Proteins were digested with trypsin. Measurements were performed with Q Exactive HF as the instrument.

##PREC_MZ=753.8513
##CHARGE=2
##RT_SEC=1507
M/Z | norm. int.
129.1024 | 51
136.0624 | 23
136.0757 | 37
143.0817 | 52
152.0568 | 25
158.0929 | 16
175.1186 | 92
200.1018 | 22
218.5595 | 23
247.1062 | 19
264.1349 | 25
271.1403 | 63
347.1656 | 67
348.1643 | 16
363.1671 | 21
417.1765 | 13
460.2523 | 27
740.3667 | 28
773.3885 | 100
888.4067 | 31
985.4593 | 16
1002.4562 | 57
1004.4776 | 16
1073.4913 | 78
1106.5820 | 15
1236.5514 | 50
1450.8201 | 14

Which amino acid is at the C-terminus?
R (arginine).

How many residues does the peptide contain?
Its length is 14 residues.

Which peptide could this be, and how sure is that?
1) AAQYANDGQQIGDR (prob. 99%)

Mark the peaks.
773.3885 y7
175.1186 y1
1073.4913 y10
347.1656 y3
271.1403 b3
1002.4562 y9
143.0817 b2
1236.5514 y11
136.0757 immonium Y
888.4067 y8
460.2523 y4
200.1018 int(AQ)
363.1671 int(AQY)
158.0929 y1-NH3
417.1765 b4-NH3

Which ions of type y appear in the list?
y1, y3, y4, y7, y8, y9, y10 and y11.

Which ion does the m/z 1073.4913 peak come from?
m/z 1073.4913 is y10: the last 10 residues (ANDGQQIGDR), charge 1+.

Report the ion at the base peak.
The annotation at m/z 773.3885 is y7, which stands for the last 7 residues (GQQIGDR), charge 1+.

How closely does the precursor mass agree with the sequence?
The mass error is +1.4 ppm, as the calculated m/z is 753.8502.